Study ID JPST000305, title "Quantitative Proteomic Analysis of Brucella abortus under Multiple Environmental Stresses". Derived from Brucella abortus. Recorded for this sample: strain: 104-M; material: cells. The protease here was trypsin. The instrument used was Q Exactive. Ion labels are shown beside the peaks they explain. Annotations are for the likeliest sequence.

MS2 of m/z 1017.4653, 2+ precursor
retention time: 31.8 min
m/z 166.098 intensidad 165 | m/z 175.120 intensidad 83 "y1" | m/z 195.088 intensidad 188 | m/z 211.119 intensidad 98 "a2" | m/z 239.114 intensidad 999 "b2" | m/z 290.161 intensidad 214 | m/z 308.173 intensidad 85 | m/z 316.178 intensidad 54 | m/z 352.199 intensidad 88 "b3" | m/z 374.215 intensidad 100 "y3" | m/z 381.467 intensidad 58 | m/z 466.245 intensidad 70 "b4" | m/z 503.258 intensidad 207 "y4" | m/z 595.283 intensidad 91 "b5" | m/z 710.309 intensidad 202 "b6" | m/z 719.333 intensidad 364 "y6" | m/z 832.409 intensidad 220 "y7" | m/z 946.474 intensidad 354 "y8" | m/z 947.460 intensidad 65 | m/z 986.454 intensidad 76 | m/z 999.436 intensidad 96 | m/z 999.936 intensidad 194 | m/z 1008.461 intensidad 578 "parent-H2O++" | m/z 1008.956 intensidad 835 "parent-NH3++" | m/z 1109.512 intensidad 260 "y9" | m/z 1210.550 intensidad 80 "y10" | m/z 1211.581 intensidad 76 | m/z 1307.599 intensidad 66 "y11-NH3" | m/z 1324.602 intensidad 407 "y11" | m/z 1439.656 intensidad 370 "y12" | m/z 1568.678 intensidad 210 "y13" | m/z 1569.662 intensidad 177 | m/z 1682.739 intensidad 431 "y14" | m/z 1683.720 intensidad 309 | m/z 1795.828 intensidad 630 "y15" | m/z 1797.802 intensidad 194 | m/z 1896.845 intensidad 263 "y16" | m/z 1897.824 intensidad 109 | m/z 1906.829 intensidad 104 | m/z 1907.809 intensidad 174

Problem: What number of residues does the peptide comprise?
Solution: A total of 17 residues.

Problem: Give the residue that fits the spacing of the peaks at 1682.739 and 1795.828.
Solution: The difference is 113.089, which corresponds to leucine or isoleucine (L/I), residue mass 113.084.

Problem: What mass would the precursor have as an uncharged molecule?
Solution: Multiplying (m/z − 1.00728) by 2 gives a neutral mass of 2032.916 Da.

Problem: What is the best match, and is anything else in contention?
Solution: HTLNEDNTYNLSEEQAR
Match confidence: high, 99%

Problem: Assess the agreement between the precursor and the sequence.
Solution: Computed m/z 1017.4616, giving +3.6 ppm error.

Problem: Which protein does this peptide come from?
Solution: DNA gyrase subunit A (gyrA, Q57D40), residues 435 to 451.

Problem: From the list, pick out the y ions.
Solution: y1, y3, y4, y6, y7, y8, y9, y10, y11, y12, y13, y14, y15 and y16.

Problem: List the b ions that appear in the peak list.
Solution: b2, b3, b4, b5 and b6.